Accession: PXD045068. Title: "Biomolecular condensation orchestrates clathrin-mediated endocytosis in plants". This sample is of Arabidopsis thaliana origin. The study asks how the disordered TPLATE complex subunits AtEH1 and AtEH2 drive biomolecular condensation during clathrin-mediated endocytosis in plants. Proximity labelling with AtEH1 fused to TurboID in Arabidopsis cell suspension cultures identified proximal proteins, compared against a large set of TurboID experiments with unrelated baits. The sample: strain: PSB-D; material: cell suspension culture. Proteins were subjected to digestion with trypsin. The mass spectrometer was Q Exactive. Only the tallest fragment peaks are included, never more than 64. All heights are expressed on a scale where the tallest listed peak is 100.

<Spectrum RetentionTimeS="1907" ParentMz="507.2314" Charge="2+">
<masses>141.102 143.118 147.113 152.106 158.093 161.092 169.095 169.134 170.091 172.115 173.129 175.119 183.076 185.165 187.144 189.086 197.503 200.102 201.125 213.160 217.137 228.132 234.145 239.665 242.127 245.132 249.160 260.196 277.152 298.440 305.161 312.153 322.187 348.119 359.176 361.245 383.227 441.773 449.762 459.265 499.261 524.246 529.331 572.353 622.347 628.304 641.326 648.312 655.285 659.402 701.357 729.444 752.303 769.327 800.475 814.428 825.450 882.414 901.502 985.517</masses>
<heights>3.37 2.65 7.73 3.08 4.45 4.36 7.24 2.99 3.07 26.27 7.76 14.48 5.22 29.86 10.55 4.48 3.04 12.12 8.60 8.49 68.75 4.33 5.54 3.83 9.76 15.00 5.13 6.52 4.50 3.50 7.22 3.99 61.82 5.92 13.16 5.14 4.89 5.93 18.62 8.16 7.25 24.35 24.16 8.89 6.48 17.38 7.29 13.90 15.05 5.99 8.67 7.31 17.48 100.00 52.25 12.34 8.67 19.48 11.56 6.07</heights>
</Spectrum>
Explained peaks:
- 158.093: y1-NH3+
- 175.119: y1+
- 217.137: a2+
- 228.132: int LN
- 245.132: b2+
- 305.161: y2-NH3+
- 322.187: y2+
- 359.176: b3+
- 524.246: y4+
- 655.285: y5+
- 752.303: y6-NH3+
- 769.327: y6+
- 882.414: y7+
Suggested sequence: MLNMSDFR
ID confidence: 0.99
Modifications: none; Theoretical neutral mass: 1012.4470 Da; Intensity explained: 45%; Bond coverage: 6 of 7